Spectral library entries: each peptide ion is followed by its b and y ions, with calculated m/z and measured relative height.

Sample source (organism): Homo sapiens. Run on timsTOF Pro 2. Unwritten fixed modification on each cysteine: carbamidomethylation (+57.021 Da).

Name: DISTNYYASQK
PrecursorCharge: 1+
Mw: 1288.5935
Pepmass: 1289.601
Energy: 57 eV
mz: [362.203, 433.241, 531.241, 596.304, 694.304, 759.367, 857.368, 873.410, 928.405, 974.458, 1015.437, 1061.490, 1143.495, 1174.574]
intensity: [714, 987, 779, 1000, 377, 299, 559, 701, 766, 818, 312, 649, 273, 701]
label: ["y3", "y4", "b5", "y5", "b6", "y6", "b7", "y7", "b8", "y8", "b9", "y9", "b10", "y10"]

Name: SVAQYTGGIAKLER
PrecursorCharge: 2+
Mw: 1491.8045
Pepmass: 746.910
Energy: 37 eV
mz: [386.203, 549.267, 616.378, 650.314, 707.336, 729.462, 764.357, 786.483, 843.505, 877.441, 944.552, 1076.573, 1107.616, 1306.711]
intensity: [570, 512, 744, 872, 779, 465, 140, 768, 477, 488, 1000, 558, 582, 256]
label: ["b4", "b5", "y5", "b6", "b7", "y6", "b8", "y7", "y8", "b9", "y9", "b11", "y10", "y12"]

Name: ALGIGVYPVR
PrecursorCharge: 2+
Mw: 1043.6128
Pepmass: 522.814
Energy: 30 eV
mz: [242.150, 371.240, 534.303, 633.372, 690.393, 803.477, 860.499, 870.508]
intensity: [275, 249, 318, 163, 1000, 61, 499, 56]
label: ["b3", "y3", "y4", "y5", "y6", "y7", "y8", "b9"]

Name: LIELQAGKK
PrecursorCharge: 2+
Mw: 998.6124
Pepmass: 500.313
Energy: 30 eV
mz: [227.175, 275.208, 332.229, 356.218, 403.266, 469.302, 531.325, 597.361, 644.409, 668.398, 725.419, 773.452, 853.514, 886.536]
intensity: [17, 19, 33, 71, 67, 8, 94, 18, 240, 4, 15, 1000, 11, 210]
label: ["b2", "y2", "y3", "b3", "y4", "b4", "y5", "b5", "y6", "b6", "b7", "y7", "b8", "y8"]

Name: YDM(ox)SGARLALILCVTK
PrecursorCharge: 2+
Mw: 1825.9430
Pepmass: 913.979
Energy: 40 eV
mz: [426.133, 513.165, 570.186, 641.224, 1186.734, 1257.771, 1314.793]
intensity: [401, 375, 184, 1000, 217, 368, 86]
label: ["b3", "b4", "b5", "b6", "y10", "y11", "y12"]

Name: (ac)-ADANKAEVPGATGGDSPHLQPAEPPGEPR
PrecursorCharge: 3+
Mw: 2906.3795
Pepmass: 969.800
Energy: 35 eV
mz: [652.341, 742.337, 841.405, 842.408, 915.935, 949.474, 1033.998]
intensity: [685, 704, 1000, 204, 185, 907, 889]
label: ["y6", "b7", "b8", "y16++", "b19++", "y9", "y21++"]

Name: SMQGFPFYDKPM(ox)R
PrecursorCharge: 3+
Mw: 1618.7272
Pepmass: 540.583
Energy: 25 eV
mz: [347.138, 404.160, 413.200, 419.207, 535.260, 547.302, 551.228, 608.795, 637.305, 662.329, 701.335, 825.392, 972.461, 1069.514]
intensity: [188, 55, 309, 121, 445, 195, 113, 246, 535, 223, 1000, 148, 164, 176]
label: ["b3", "b4", "y6++", "y3", "y8++", "y4", "b5", "y9++", "y10++", "y5", "y11++", "y6", "y7", "y8"]

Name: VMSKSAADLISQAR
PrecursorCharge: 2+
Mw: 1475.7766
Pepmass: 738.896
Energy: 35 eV
mz: [246.156, 318.148, 374.215, 446.243, 461.247, 533.275, 574.331, 604.312, 675.349, 687.415, 790.376, 802.442, 873.479, 903.460, 944.516, 1016.544, 1031.548, 1159.643, 1246.675]
intensity: [864, 750, 580, 864, 295, 795, 761, 682, 500, 489, 784, 602, 375, 557, 1000, 989, 989, 114, 114]
label: ["y2", "b3", "y3", "b4", "y4", "b5", "y5", "b6", "b7", "y6", "b8", "y7", "y8", "b9", "y9", "b10", "y10", "y11", "y12"]

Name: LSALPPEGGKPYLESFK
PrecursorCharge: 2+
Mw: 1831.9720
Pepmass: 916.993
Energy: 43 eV
mz: [381.213, 385.245, 510.256, 579.350, 708.393, 883.456, 1125.594, 1351.689, 1448.742]
intensity: [1000, 269, 820, 603, 654, 423, 910, 539, 539]
label: ["y3", "b4", "y4", "b6", "b7", "y7", "y10", "y12", "y13"]

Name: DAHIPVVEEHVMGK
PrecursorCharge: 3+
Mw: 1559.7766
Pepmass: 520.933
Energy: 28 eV
mz: [267.637, 286.155, 324.130, 335.175, 350.676, 366.706, 415.197, 434.243, 437.214, 464.731, 514.266, 534.267, 562.792, 564.278, 571.302, 613.812, 619.334, 633.336, 679.332, 687.864, 700.345, 707.843, 732.404, 829.387, 861.446, 928.456, 990.489, 1027.524, 1124.577, 1127.548, 1226.616]
intensity: [184, 235, 740, 199, 563, 220, 101, 341, 1000, 194, 245, 131, 889, 293, 414, 210, 270, 629, 275, 197, 313, 25, 172, 361, 220, 290, 169, 134, 217, 119, 63]
label: ["b5++", "y5++", "b3", "y3", "y6++", "b7++", "y7++", "y4", "b4", "y8++", "y9++", "b5", "y10++", "b10++", "y5", "b11++", "y11++", "b6", "b12++", "y12++", "y6", "b13++", "b7", "y7", "b8", "y8", "b9", "y9", "y10", "b10", "b11"]

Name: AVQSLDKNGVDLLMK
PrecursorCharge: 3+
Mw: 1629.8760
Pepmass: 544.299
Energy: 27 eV
mz: [278.153, 299.171, 386.203, 504.321, 564.288, 566.805, 614.314, 619.348, 623.347, 666.863, 718.417, 730.893, 742.893, 775.438, 856.452, 889.481, 913.474, 1017.576, 1132.603]
intensity: [581, 571, 419, 381, 552, 781, 486, 467, 990, 838, 343, 1000, 600, 609, 562, 95, 695, 362, 533]
label: ["y2", "b3", "b4", "y4", "b11++", "y10++", "b6", "y5", "y11++", "y12++", "y6", "y13++", "b14++", "y7", "b8", "y8", "b9", "y9", "y10"]

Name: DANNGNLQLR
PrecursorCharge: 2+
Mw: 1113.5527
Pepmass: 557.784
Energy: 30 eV
mz: [288.203, 301.114, 415.157, 416.262, 472.179, 529.346, 586.222, 643.389, 699.306, 700.410, 814.453, 827.364, 928.496, 940.448]
intensity: [345, 117, 134, 451, 165, 286, 126, 296, 129, 1000, 711, 184, 214, 206]
label: ["y2", "b3", "b4", "y3", "b5", "y4", "b6", "y5", "b7", "y6", "y7", "b8", "y8", "b9"]